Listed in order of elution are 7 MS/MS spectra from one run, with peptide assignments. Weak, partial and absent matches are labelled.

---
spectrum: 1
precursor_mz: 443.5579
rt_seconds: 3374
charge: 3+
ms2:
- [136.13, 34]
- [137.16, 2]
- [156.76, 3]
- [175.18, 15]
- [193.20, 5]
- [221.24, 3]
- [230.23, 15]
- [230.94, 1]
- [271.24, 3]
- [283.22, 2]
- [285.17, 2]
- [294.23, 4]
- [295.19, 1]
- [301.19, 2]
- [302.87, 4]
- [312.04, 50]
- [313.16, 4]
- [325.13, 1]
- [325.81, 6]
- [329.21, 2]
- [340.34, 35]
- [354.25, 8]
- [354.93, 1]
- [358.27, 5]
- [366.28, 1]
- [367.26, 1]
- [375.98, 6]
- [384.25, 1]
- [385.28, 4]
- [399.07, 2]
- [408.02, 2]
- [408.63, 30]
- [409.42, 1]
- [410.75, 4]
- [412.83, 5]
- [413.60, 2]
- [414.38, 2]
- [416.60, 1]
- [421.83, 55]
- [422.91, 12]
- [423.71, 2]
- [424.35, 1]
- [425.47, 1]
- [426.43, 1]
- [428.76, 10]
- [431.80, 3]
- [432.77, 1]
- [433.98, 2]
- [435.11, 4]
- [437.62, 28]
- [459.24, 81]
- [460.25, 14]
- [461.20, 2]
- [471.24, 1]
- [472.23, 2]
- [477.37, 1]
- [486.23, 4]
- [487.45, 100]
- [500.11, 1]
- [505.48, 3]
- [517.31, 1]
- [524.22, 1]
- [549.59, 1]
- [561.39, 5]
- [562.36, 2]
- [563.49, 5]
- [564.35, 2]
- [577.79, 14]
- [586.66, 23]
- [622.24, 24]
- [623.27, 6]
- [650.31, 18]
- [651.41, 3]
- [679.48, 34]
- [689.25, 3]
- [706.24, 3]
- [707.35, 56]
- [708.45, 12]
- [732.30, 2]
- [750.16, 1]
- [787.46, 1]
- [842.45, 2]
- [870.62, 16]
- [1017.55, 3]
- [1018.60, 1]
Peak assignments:
immonium Y	136.13
y2 2+	156.76
y1	175.18
y3 2+	230.23
y2-H2O	294.23
y2 or y4 2+	312.04
b4 2+	325.81
y5 2+	340.34
b5 2+	354.25
b2	358.27
y6 2+	421.83
p-H2O 3+	437.62
y3	459.24
y3 isotope	460.25
y7 2+	486.23
b3	487.45
b8 2+	577.79
y4	622.24
y4 isotope	623.27
b4	650.31
b4 isotope	651.41
y5	679.48
b5-H2O	689.25
b5	707.35
b5 isotope	708.45
b6	870.62
b7	1017.55
b7 isotope	1018.60
Putative peptide: [+229.1629]-AGQ[+0.9840]YGYFHR
P(correct): 0.99
Precursor mass error: +0.5 ppm; Bonds covered: 7 of 8; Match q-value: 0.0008; Neutral mass: 1327.652 Da; Residues whose order the peaks leave open: A1-G2

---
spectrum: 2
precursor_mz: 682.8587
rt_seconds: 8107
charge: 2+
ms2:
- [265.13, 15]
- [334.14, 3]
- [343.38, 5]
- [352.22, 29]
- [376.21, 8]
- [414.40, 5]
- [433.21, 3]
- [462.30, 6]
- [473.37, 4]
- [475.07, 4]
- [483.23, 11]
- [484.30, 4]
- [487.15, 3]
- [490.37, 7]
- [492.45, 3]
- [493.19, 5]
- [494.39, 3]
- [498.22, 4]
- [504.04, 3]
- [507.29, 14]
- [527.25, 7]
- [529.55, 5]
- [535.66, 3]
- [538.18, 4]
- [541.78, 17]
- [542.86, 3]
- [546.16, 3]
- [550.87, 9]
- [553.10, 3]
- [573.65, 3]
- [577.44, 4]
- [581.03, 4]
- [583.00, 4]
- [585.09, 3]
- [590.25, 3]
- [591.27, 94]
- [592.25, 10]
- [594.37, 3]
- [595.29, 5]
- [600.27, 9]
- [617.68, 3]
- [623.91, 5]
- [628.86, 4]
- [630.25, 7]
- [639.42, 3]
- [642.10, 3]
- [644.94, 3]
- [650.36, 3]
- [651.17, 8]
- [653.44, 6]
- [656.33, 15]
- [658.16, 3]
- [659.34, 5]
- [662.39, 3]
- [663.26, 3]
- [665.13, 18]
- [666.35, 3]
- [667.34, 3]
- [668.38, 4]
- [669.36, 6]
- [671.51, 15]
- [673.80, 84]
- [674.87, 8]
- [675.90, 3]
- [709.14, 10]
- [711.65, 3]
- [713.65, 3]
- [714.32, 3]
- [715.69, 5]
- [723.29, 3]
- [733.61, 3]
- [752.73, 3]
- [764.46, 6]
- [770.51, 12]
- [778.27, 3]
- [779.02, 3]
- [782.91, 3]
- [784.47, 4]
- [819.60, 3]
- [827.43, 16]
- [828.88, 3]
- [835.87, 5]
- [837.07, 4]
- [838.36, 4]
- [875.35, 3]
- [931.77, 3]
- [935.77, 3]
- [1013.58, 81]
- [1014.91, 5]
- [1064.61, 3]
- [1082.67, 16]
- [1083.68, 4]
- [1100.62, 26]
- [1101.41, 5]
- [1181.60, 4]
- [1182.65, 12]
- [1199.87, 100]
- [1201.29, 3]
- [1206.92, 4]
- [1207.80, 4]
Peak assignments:
y2	265.13
y3-H2O	334.14
y3	352.22
b2	414.40
y4	538.18
y5	595.29
b4	656.33
p-H2O 2+	673.80
y6	709.14
b5	770.51
b6	827.43
y7	838.36
b7	1013.58
b8-H2O	1082.67
b8	1100.62
b9-H2O	1181.60
b9-NH3	1182.65
b9	1199.87
Putative peptide: [+229.1629]-LALENGWSVM[+15.9949]
P(correct): 0.99
Precursor mass error: +1.4 ppm; Bonds covered: 8 of 9; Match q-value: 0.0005; Neutral mass: 1363.703 Da; Residues whose order the peaks leave open: L1-A2

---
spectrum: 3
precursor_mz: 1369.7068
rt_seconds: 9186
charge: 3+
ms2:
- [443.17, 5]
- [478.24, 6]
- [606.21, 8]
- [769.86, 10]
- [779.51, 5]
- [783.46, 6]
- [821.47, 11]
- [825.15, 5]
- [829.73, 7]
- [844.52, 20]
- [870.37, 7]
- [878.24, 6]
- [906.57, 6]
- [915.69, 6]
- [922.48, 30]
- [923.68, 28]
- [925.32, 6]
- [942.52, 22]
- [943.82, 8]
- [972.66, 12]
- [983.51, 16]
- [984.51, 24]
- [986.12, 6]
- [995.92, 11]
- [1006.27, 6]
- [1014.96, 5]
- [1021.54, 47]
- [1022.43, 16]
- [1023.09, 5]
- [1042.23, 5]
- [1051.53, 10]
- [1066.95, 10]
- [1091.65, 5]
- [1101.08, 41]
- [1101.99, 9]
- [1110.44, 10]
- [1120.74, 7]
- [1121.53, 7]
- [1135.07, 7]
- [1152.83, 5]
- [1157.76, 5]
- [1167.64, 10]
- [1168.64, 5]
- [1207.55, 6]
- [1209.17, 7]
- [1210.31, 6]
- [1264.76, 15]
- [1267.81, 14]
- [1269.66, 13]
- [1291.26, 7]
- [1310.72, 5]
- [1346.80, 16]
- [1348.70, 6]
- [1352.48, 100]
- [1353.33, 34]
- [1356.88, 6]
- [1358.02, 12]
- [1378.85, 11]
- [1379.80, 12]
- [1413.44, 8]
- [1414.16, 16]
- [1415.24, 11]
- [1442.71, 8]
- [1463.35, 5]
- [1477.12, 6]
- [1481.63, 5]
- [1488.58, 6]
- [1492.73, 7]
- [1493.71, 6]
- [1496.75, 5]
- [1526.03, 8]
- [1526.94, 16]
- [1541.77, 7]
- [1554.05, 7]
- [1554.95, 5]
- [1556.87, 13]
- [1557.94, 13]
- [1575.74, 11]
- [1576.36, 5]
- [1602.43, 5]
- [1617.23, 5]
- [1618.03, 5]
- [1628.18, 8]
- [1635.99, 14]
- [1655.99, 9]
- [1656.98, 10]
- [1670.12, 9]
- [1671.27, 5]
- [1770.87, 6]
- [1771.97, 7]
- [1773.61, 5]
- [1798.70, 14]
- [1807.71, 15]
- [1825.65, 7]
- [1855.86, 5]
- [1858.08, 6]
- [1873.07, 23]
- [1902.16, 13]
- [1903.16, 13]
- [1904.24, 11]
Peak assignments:
b3	443.17
b6	783.46
y5	821.47
b7	870.37
y6	922.48
y16 2+	972.66
b8	983.51
y7	1021.54
y7 isotope	1022.43
y18 2+	1051.53
y8	1120.74
y9	1207.55
y10	1264.76
b11	1356.88
y11	1379.80
b13	1556.87
b13 isotope	1557.94
b15	1770.87
b15 isotope	1771.97
y15-NH3	1855.86
Putative peptide: [+229.1629]-AAAPENSLPLYTVLTM[+15.9949]SGTASEYNN[+0.9840]GSVVTNTETK[+229.1629] via the M+1 peak
P(correct): 0.50
Runners-up: [+229.1629]-AAAPENSLPLYTVLTM[+15.9949]SGTASEYNNGSVVTNTETK[+229.1629] via the M+2 peak (prob. 0.30); [+229.1629]-AAAPENSLPLYTVLTM[+15.9949]SGTASEYN[+0.9840]NGSVVTNTETK[+229.1629] via the M+1 peak (prob. 0.05)
The 1 Da shift has two readings: isotope or deamidation.
Neutral mass: 4106.099 Da (M+1 peak)

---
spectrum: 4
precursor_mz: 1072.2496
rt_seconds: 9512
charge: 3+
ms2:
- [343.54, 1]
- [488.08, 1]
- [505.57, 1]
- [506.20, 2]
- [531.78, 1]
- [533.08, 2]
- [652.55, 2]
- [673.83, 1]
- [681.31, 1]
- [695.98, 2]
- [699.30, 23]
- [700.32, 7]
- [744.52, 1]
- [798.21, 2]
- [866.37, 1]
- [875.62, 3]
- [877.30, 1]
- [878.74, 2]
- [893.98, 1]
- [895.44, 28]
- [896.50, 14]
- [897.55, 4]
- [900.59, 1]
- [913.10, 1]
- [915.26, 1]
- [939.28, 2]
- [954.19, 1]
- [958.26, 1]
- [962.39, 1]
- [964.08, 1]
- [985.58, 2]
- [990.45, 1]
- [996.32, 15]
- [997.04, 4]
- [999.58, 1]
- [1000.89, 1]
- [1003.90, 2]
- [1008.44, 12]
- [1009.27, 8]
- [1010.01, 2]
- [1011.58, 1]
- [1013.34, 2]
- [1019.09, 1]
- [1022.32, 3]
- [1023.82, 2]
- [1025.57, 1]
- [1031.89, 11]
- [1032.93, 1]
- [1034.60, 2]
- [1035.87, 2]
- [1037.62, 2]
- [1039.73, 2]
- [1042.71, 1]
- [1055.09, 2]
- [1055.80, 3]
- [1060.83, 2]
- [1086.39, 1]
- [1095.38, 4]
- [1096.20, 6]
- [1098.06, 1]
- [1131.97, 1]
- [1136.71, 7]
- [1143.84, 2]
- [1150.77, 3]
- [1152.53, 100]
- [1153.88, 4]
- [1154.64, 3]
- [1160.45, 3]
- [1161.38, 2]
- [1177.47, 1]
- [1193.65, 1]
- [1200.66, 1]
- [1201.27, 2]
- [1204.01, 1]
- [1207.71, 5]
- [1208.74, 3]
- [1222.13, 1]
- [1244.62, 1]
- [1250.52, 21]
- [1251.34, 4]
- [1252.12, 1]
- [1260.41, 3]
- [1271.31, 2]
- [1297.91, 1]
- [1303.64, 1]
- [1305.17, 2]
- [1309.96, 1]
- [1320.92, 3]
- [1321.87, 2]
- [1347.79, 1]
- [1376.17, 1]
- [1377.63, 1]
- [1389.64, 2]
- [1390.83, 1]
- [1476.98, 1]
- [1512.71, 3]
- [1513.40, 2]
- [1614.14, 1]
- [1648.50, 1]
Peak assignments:
b2	506.20
y6	699.30
y6 isotope	700.32
y8	895.44
y8 isotope	896.50
y9	1008.44
y9 isotope	1009.27
y10	1136.71
y11	1207.71
y12	1320.92
y12 isotope	1321.87
Putative peptide: [+229.1629]-LYPLTQSDLEM[+15.9949]QTQIAQLPVPNELAR via the M+1 peak
P(correct): 0.90
Bonds covered: 7 of 25; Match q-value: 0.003; Neutral mass: 3213.727 Da (M+1 peak); Residues whose order the peaks leave open: L1-Y2, P3-Q14, P19-V20, P21-R26

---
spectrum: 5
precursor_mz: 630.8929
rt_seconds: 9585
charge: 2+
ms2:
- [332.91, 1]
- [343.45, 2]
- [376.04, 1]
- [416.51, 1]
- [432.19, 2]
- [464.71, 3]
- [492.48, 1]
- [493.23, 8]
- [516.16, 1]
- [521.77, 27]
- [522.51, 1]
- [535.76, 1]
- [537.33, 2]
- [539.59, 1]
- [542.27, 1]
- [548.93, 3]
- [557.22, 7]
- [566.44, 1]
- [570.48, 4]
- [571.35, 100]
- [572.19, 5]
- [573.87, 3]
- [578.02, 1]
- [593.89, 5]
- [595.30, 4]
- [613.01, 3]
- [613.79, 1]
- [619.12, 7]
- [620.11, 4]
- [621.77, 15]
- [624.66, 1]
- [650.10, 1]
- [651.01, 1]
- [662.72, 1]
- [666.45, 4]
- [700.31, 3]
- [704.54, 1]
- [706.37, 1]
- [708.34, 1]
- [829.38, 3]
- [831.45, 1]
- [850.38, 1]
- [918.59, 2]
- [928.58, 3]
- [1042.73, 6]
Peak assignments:
y5	432.19
y6	595.30
p-H2O 2+	621.77
b4	666.45
b5	829.38
y9	918.59
b6	928.58
b8	1042.73
Putative peptide: [+229.1629]-IPLIYVGGVT
P(correct): 0.90
Precursor mass error: +1.6 ppm; Bonds covered: 5 of 9; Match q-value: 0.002; Neutral mass: 1259.771 Da; Residues whose order the peaks leave open: P2-I4, V9-T10

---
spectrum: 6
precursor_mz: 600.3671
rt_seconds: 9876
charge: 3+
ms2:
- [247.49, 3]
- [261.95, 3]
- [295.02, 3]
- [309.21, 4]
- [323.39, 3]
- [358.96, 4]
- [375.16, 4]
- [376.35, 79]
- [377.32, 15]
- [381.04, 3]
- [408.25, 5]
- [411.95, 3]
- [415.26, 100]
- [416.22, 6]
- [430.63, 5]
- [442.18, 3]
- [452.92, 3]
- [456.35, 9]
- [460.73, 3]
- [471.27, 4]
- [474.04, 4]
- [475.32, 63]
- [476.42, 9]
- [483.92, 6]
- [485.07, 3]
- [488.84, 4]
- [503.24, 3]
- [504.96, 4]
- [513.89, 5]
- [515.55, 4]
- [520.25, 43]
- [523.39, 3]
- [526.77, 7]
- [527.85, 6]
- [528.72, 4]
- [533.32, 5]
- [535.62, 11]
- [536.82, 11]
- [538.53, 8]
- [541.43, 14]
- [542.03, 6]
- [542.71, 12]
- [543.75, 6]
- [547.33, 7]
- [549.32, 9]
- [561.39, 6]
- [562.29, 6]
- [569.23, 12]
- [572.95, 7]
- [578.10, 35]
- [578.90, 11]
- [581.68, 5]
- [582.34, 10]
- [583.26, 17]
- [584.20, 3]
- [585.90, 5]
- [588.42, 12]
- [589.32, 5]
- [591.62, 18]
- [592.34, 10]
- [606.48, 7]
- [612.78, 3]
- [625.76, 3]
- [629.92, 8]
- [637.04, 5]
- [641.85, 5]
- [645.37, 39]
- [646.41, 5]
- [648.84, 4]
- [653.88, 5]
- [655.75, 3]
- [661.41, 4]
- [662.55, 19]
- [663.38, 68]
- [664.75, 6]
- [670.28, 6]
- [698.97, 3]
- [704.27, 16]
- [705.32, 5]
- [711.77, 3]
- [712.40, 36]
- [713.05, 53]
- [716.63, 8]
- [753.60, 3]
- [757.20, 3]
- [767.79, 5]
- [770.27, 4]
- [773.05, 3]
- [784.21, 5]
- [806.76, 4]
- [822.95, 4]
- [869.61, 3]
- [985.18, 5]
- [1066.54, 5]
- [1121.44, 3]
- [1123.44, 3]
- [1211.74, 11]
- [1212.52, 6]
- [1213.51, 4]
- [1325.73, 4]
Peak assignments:
y1	376.35
y1 isotope	377.32
y2	475.32
y2 isotope	476.42
b11 2+	542.71
y9 2+	572.95
b12 2+	578.10
y3	588.42
y3 isotope	589.32
y4	645.37
y4 isotope	646.41
b14 2+	663.38
b15 2+	712.40
y5	716.63
b13	1211.74
Putative peptide: TNGVGLLETVVAGLVK[+229.1629]
P(correct): 0.99
Precursor mass error: +1.5 ppm; Bonds covered: 6 of 15; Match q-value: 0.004; Neutral mass: 1798.079 Da; Residues whose order the peaks leave open: T1-L7, E8-V11

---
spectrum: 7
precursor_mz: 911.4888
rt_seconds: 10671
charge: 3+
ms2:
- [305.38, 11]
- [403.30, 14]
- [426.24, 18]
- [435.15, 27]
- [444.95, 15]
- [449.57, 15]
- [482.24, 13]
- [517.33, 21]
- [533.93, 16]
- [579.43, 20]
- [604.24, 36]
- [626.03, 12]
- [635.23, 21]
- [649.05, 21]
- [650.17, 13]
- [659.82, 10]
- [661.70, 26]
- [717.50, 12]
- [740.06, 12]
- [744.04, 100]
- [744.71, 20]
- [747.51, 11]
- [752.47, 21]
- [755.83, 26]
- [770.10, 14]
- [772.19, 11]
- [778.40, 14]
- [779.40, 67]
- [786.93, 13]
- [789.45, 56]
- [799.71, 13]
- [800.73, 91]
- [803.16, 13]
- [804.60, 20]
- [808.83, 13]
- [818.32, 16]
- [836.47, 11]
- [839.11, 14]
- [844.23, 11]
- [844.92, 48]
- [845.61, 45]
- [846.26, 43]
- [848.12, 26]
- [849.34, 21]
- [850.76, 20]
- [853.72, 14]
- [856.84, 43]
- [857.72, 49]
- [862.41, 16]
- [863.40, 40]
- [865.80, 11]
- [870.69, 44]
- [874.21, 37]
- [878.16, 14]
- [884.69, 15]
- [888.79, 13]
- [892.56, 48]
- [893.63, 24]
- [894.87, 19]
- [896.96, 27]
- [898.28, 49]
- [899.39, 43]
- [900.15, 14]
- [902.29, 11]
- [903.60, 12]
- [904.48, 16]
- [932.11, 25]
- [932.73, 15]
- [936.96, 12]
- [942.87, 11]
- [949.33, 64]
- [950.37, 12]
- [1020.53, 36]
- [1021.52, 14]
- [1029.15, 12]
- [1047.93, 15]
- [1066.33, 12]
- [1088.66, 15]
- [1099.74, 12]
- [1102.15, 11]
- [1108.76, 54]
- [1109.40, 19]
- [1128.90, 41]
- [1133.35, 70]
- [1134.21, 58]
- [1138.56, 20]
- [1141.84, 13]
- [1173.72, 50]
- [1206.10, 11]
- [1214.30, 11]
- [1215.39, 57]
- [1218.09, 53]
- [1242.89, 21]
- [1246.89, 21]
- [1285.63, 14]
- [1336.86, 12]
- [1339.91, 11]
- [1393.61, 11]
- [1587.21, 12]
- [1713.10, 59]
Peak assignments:
y3	403.30
y4	517.33
y5	604.24
b12 2+	744.04
b5	779.40
y7	789.45
b13 2+	800.73
b14-H2O 2+	848.12
b14 2+	856.84
b15 2+	892.56
y8	949.33
y8 isotope	950.37
y9	1020.53
y9 isotope	1021.52
b19-H2O 2+	1099.74
b19 2+	1108.76
y10	1133.35
y10 isotope	1134.21
b21-H2O 2+	1206.10
b21 2+	1215.39
y12	1393.61
b14	1713.10
Putative peptide: [+229.1629]-PLLLLSEADSAFLIAC[+57.0215]GQSNVER
P(correct): 0.99
Precursor mass error: +1.0 ppm; Bonds covered: 11 of 22; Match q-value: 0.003; Neutral mass: 2731.445 Da; Residues whose order the peaks leave open: P1-L5, S6-A11, G17-Q18, E22-R23

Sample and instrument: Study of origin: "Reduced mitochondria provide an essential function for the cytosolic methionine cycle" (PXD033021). The sample was prepared from Paratrimastix pyriformis. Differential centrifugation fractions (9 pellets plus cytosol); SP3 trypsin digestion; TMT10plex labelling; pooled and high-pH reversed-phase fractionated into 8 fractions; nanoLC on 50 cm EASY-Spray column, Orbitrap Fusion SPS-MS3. The sample: material: cells; tmt channels: differential centrifugation subcellular fractions (LOPIT). The peptides come from proteins digested with trypsin. For these measurements the instrument was Orbitrap Fusion and fragmentation was done by CID. Expect fragment mass errors of up to 0.5 m/z.